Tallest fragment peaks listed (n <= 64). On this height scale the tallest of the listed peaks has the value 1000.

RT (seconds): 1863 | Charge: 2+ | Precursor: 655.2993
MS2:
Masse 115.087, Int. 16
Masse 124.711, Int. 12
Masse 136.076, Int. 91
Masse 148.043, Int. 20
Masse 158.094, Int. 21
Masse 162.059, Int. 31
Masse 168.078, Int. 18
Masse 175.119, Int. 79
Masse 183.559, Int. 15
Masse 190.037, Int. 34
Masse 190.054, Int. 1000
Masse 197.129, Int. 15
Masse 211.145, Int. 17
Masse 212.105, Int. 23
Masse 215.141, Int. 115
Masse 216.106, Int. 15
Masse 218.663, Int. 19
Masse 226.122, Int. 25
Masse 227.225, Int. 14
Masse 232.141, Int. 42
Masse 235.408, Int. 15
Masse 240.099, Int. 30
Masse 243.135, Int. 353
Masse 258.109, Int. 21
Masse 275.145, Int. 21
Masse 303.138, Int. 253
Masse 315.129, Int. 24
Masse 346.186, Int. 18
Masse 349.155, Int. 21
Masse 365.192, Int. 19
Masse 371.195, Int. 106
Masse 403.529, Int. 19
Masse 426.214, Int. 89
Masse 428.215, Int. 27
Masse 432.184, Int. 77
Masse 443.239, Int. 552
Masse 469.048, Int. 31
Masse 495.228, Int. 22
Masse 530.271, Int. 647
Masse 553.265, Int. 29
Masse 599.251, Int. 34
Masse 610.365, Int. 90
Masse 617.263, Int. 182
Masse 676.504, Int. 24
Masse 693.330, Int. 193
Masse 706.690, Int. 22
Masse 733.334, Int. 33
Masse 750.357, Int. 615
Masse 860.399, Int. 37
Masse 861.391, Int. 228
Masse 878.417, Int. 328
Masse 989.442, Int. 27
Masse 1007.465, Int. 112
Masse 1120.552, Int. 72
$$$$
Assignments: imm Y (136.076), y1-17 (158.094), a1 (162.059), y1 (175.119), b1 (190.054), int PN (212.105), int LE-28 (215.141), y2 (232.141), int EQ-18 (240.099), int LE (243.135), int EQ (258.109), a2 (275.145), b2 (303.138), int EQG (315.129), y3 (346.186), int QGY (349.155), int LEQ (371.195), y4-17 (426.214), int LEQG (428.215), b3 (432.184), y4 (443.239), y9-18^2+ (495.228), y5 (530.271), b5-64 (553.265), b5-18 (599.251), b5 (617.263), y6 (693.330), y7-17 (733.334), y7 (750.357), y8-18 (860.399), y8-17 (861.391), y8 (878.417), y9-18 (989.442), y9 (1007.465), y10 (1120.552)
ID: [+42.0106]-M[+15.9949]LEQGYSPNGR (prob. 0.99)
Elemental formula: C54H84N16O20S; Calculated mass: 1308.5769 Da; Intensity explained: 93%; Bonds covered: 10 of 10; From protein: Ankyrin repeat and SOCS box protein 7 (ASB7, Q9H672); Residues: 33-43

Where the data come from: Source organism: Homo sapiens. Digested with trypsin. MS2 fragmentation method: HCD.